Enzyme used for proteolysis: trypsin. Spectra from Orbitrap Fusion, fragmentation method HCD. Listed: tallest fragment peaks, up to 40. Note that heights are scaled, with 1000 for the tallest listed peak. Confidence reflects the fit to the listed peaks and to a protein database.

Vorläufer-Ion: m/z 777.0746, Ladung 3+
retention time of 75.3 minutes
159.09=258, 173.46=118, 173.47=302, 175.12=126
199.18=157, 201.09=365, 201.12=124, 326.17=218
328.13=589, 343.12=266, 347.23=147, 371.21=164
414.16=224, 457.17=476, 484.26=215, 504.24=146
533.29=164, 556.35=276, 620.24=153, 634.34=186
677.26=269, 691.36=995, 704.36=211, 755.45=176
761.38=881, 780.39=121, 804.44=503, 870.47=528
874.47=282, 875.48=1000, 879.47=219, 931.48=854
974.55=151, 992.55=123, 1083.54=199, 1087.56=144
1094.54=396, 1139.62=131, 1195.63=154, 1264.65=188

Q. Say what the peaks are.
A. [(347.23, "y3"), (533.29, "y5"), (634.34, "y6"), (691.36, "y7"), (804.44, "y8"), (875.48, "y9"), (974.55, "y10"), (556.35, "b5"), (755.45, "b7"), (870.47, "b8"), (1195.63, "b11"), (326.17, "int(DPL)")]

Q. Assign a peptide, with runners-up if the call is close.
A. VPVFIAQDPLDC[Carbamidomethyl]VAIGTGESLK, probability 99%

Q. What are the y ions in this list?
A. y3, y5, y6, y7, y8, y9 and y10.

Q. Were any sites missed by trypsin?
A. Missed sites: 0.

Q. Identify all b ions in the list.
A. b5, b7, b8 and b11.

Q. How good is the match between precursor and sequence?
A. The deviation from the calculated m/z of 777.0751 is -0.7 ppm.